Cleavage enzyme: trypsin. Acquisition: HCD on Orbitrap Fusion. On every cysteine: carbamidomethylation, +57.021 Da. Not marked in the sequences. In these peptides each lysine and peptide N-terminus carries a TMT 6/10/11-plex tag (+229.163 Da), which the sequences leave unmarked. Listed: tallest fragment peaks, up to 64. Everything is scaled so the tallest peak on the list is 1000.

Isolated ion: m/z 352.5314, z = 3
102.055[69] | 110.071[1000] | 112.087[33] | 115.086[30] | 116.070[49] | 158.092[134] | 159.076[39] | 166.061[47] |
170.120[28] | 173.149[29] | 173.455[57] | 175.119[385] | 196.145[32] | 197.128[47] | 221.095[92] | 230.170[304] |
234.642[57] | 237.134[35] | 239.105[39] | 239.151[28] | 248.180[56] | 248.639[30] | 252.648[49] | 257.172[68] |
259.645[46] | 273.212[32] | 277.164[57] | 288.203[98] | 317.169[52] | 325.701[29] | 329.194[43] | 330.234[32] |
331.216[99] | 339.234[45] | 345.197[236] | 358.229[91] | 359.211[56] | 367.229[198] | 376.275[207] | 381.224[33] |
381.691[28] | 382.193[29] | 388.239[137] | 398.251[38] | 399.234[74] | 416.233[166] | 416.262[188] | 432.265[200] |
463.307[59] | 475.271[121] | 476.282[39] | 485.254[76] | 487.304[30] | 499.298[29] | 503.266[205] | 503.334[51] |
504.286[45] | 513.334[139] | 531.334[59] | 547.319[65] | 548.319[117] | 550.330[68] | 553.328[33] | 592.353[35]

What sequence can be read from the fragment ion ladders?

A neutral mass of 1054.572 Da follows from the precursor at m/z 352.5314 with charge 3+.

Reading the y ions from the C-terminus, with water plus a proton (19.018) as the start:
y1 175.119: +156.101 = R
y2 288.203: +113.084 = L/I
y3 416.262: +128.059 = Q
From the last y ion up to MH+: 639.32 = a stretch that the mass alone does not identify

b ladder (N-terminus first), start = proton (1.007):
b1 345.197: +344.190 = D with the terminal +229.16
b2 416.233: +71.036 = A
b3 503.266: +87.033 = S

Between the cleavages of b 503.266 and y 416.262, by the precursor mass: 137.06 = H

Match = DASHQIR, mass (calc.) = 1054.572 Da. These steps cannot tell L from I.

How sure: 0.99
Explained peaks:
- imm. H, 110.071
- y_1, 175.119
- intact tag, 230.170
- b_1, 345.197
- b_3, 503.266
- y_3, 416.262
- b_2, 416.233
- a_2, 388.239
- y_1-NH3, 158.092
- a_3, 475.271
- y_2, 288.203
- b_3-H2O, 485.254
- y_3-NH3, 399.234
- y_4(2+), 277.164
- internal-AS, 159.076
- y_3-H2O, 398.251
- imm. R-NH3, 112.087